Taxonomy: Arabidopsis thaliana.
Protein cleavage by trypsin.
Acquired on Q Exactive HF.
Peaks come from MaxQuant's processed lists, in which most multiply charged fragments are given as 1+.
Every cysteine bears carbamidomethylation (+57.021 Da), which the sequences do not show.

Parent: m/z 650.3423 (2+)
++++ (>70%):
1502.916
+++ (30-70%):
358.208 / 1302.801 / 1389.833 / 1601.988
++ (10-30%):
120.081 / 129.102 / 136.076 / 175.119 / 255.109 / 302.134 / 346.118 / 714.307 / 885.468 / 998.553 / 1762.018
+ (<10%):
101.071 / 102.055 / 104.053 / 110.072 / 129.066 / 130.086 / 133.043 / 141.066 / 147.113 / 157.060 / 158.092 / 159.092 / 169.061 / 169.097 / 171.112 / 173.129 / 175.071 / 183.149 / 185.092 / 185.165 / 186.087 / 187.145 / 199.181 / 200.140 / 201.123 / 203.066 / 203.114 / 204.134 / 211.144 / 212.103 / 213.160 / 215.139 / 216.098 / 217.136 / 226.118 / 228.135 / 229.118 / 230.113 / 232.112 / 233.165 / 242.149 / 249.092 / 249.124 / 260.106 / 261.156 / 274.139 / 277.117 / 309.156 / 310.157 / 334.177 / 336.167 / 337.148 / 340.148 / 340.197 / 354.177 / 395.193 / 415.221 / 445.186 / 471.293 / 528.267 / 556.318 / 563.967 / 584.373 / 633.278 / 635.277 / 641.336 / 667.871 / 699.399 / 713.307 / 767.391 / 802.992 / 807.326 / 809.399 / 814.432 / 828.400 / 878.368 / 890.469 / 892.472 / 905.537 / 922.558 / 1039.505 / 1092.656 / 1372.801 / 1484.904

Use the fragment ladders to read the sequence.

The precursor at m/z 650.3423, charge 2+, has a neutral mass of 1298.670 Da.

Reading from the C-terminal end, the y series starts at water plus a proton (19.018):
y1 147.113: +128.095 = K
y2 261.156: +114.043 = N
y3 358.208: +97.052 = P
y4 471.293: +113.085 = L/I
y5 584.373: +113.080 = L/I
y6 699.399: +115.026 = D
y7 814.432: +115.033 = D
y8 885.468: +71.036 = A
y9 998.553: +113.085 = L/I
Interval from the last y ion to the full peptide (MH+): 301.12 = a gap that may be D + W (this step gives no order)

Stepping through the b ions from the N-terminus, beginning from a proton (1.007):
b2 203.066: +202.059 = a gap that may be A + M, or D + S (this step gives no order)
b3 302.134: +99.068 = V
b4 415.221: +113.087 = L/I

These singly charged ions give only part of the sequence: <202.059>VLADDLLPNK. L stands for leucine or isoleucine, which have the same mass.

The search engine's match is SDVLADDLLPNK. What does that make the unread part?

202.059 Da is SD, whose residues add up to 202.059.
Peptide mass: 1298.672 Da (calculated).

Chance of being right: 99%
Ions assigned: 129.102 y1-18 | 130.086 y1-17 | 147.113 y1 | 175.071 a2 | 203.066 b2 | 261.156 y2 | 274.139 a3 | 302.134 b3 | 340.197 y3-18 | 358.208 y3 | 415.221 b4 | 471.293 y4 | 584.373 y5 | 641.336 precursor-18^2+ | 699.399 y6 | 814.432 y7 | 885.468 y8 | 998.553 y9